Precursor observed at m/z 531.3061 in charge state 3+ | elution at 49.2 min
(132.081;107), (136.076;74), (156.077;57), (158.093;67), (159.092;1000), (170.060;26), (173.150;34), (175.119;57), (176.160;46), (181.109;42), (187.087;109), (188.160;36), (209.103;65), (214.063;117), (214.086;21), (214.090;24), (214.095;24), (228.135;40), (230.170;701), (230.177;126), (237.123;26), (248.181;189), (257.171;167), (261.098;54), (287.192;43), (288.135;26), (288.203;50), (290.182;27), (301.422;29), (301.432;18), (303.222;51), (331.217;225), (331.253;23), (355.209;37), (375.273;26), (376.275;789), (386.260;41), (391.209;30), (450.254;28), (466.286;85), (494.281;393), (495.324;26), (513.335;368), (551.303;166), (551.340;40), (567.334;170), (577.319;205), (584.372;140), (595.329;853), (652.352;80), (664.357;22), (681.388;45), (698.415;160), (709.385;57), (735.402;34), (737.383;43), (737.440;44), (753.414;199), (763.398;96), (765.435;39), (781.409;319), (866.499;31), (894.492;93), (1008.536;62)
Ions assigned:
| m/z | ion |
|---|---|
| 159.092 | imm. W |
| 595.329 | b3 |
| 376.275 | y1 |
| 230.170 | cleaved tag |
| 494.281 | b2 |
| 513.335 | y2 |
| 781.409 | b4 |
| 331.217 | b1 |
| 577.319 | b3-H2O |
| 753.414 | a4 |
| 567.334 | a3 |
| 257.171 | y2++ |
| 698.415 | y4 |
| 584.372 | y3 |
| 763.398 | b4-H2O |
| 894.492 | b5 |
| 466.286 | a2 |
| 136.076 | imm. Y |
| 209.103 | internal AH |
| 1008.536 | b6 |
| 303.222 | a1 |
| 681.388 | y4-NH3 |
| 181.109 | internal AH-CO |
| 228.135 | internal LN |
| 866.499 | a5 |
| 288.135 | internal TW |
| 495.324 | y2-H2O |
Best candidate: (+229.16)-TYTWLNAHK(+229.16) (prob. 99%)
PTMs: a TMT 6/10/11-plex tag on the N-terminus and a TMT 6/10/11-plex tag on K9 | Formula: C69[13C]8H116N16[15N]2O18 | Monoisotopic mass: 1590.8924 Da | Cleavages seen: 8 of 8 | Protein match: CD109 antigen (Cd109, Q8R422) | Protein positions: 1015-1023

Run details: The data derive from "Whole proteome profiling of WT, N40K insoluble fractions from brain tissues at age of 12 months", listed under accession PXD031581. The material is from Mus musculus. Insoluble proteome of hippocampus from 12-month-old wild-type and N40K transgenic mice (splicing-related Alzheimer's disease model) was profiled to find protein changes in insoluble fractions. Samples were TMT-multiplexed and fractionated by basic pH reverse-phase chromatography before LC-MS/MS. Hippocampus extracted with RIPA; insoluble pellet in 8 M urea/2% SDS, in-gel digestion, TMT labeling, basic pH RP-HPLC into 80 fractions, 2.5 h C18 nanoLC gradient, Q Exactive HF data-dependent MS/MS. Recorded for this sample: run type: fraction series; material: hippocampus; time: 12 months of age; extract: RIPA-insoluble fraction (8 M urea, 2% SDS); tmt mix: wild type and N40K transgenic; fraction: 30. The peptides result from digestion with trypsin. How were the spectra acquired? On Q Exactive HF, using HCD.